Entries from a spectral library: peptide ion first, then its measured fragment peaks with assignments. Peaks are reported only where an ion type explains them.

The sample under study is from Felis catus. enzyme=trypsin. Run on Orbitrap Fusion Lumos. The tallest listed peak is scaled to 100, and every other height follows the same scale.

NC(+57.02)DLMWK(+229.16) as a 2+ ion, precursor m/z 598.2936
"230.169","34" whole tag; "247.085","6" a2+; "258.054","10" b2-NH3+; "275.080","31" b2+; "276.065","7" int(C(+57.02)D); "373.080","10" b3-NH3+; "376.275","83" y1+; "389.146","9" int(C(+57.02)DL)
"390.107","52" b3+; "503.190","9" b4+; "562.354","100" y2+; "693.394","73" y3+; "806.479","23" y4+; "921.502","27" y5+
Match confidence: confident, 98%

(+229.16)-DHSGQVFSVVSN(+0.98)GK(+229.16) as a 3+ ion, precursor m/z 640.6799
"110.071","7" immonium H; "120.080","6" immonium F; "187.107","4" int(SV); "230.169","15" whole tag; "313.657","4" b4++; "345.196","5" b1+; "376.275","9" y1+; "377.687","100" b5++
"427.221","56" b6++; "433.296","57" y2+; "482.255","9" b2+; "500.755","12" b7++; "535.265","82" b8-H2O++; "544.270","18" b8++; "548.322","30" y3+; "569.284","5" b3+
"584.800","10" b9-H2O++; "626.307","13" b4+; "635.354","75" y4+; "726.371","5" a5+; "734.422","32" y5+; "754.366","25" b5+; "833.493","5" y6+; "853.432","16" b6+
"920.518","8" y7+; "1000.501","5" b7+; "1069.522","8" b8-H2O+
Match confidence: confident, 99%

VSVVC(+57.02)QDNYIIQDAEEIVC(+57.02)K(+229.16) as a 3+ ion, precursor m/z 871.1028
"101.071","5" immonium Q; "136.075","11" immonium Y; "201.086","5" int(AE); "214.154","6" int(IQ-CO); "230.169","25" whole tag; "242.149","10" int(IQ); "244.092","14" int(QD); "268.165","16" b3-H2O+
"286.176","7" b3+; "357.176","12" int(IQD); "376.274","29" y1+; "536.305","100" y2+; "635.373","76" y3+; "748.456","25" y4+; "877.497","17" y5+; "1006.537","10" y6+
"1048.440","7" b9-NH3+; "1065.463","18" b9+; "1077.573","6" y7+; "1178.545","11" b10+; "1192.598","7" y8+
Match confidence: confident, 99%